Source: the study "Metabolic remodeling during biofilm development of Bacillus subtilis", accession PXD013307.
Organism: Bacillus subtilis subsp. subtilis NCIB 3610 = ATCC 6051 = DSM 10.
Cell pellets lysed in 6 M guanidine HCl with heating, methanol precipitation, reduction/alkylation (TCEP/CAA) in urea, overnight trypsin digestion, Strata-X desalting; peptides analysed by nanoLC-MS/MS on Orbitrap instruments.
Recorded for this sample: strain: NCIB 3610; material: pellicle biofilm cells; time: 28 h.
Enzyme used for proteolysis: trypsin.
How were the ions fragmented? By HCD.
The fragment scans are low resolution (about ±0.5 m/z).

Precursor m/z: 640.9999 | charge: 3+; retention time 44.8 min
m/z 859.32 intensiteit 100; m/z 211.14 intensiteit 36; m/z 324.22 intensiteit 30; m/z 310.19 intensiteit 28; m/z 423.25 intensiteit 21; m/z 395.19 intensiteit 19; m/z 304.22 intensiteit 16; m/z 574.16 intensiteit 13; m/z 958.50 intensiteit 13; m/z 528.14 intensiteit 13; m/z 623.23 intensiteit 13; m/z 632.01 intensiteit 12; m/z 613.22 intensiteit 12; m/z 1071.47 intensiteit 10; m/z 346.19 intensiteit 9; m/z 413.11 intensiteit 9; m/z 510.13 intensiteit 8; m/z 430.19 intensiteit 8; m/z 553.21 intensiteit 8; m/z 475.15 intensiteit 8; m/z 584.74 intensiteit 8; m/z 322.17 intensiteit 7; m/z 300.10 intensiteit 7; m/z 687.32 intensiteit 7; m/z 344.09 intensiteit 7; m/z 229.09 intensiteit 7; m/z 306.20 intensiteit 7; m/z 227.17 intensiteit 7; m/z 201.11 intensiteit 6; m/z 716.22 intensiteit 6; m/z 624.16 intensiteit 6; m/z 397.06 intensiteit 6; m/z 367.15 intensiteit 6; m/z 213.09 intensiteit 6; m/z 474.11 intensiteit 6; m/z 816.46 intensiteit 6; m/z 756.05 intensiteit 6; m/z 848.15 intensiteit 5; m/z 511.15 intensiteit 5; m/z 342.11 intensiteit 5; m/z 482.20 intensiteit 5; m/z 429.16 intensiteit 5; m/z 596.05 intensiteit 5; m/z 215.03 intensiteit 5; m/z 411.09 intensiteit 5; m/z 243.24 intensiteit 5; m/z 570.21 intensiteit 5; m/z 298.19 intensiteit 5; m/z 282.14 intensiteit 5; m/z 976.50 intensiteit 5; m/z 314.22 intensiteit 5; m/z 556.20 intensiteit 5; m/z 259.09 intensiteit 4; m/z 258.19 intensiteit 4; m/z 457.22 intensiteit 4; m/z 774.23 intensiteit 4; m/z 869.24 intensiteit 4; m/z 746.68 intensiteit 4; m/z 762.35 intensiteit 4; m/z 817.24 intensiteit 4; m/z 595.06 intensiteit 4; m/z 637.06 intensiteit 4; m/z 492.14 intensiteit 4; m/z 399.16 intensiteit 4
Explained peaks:
  310.19 y2
  367.15 y3
  553.21 y4
  716.22 y5
  958.50 y7
  687.32 y11(2+)
  756.05 y12(2+)
  848.15 y14(2+)
  227.17 b2
  298.19 b3
Best candidate: LLALHTQGEEIYWGYK
Estimated confidence: confident, 99%
Modified residues: none | Molecular formula: C91H133N21O25 | Mass error: -0.1 ppm | Explained intensity: 15% | Cleavages seen: 9 of 15 | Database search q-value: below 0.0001 | Protein's organism: Bacillus subtilis | Stretches of unproven order: T6-E9, E10-I11, Y15-K16